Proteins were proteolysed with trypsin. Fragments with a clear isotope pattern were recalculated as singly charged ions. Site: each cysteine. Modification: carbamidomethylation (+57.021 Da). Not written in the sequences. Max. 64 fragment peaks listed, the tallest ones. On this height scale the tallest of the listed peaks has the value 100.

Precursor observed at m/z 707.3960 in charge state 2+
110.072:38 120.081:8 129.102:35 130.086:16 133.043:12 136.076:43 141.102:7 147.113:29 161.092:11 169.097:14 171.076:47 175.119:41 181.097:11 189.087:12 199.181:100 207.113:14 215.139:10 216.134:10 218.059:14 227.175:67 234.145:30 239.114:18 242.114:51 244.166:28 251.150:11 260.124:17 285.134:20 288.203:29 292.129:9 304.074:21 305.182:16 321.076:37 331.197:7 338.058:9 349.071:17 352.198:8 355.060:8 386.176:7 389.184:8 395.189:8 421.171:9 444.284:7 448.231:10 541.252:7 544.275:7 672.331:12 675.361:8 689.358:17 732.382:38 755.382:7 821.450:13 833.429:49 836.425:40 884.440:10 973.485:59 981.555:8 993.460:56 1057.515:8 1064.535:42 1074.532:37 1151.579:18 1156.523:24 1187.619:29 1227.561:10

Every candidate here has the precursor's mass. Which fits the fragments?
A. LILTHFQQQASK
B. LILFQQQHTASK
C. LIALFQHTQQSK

LILTHFQQQASK, candidate A. Match counts for b and y ions: 10 for A, 6 for B and 4 for C.

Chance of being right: 0.99
Ion assignments: a2 199.181, b2 227.175, y8 973.485, y7 836.425, imm. H 110.072, y9 1074.532, y1-H2O 129.102, y2 234.145, y1 147.113, y10 1187.619, y6 689.358, y3 305.182, y1-NH3 130.086, y6-NH3 672.331, y2-H2O 216.134, internal LTH 352.198, imm. F 120.081, b8 981.555, y9-NH3 1057.515, internal HFQQ 541.252, y5-NH3 544.275